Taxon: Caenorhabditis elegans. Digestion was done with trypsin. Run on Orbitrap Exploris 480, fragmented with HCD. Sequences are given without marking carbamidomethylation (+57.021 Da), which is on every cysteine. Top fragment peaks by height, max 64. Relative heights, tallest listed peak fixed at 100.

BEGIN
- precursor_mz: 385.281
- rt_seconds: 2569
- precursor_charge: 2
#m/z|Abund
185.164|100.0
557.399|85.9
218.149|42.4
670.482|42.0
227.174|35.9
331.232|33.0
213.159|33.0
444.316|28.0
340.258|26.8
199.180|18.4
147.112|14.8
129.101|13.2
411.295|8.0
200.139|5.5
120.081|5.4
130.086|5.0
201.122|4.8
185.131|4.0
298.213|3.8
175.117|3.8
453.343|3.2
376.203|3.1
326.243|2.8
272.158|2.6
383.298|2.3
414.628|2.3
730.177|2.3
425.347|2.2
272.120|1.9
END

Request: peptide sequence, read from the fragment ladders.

For precursor m/z 385.281 and charge 2+: neutral mass 768.547 Da.

y ions read from the C-terminal end; the starting point is water plus a proton (19.018):
y1 147.112: +128.094 = K
y2 218.149: +71.037 = A
y3 331.232: +113.083 = L/I
y4 444.316: +113.084 = L/I
y5 557.399: +113.083 = L/I
y6 670.482: +113.083 = L/I
Mass difference, last y ion to MH+: 99.07 = V

b-ion series, N-terminus onward, starting at 1.007 (a proton):
b2 213.159: +212.152 = tentatively L/I + V, order unknown
b3 326.243: +113.084 = L/I

Peptide: VLLLIAK | calculated mass: 768.547 Da. The mass differences alone cannot distinguish L from I.

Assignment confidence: 99%
What each peak is: 185.164 (a2), 557.399 (y5), 218.149 (y2), 670.482 (y6), 227.174 (internal LL), 331.232 (y3), 213.159 (b2), 444.316 (y4), 340.258 (internal LLL), 199.180 (internal LL-28), 147.112 (y1), 129.101 (y1-18), 411.295 (internal LLIA), 200.139 (y2-18), 130.086 (y1-17), 201.122 (y2-17), 298.213 (internal LIA), 453.343 (internal LLLI), 326.243 (b3)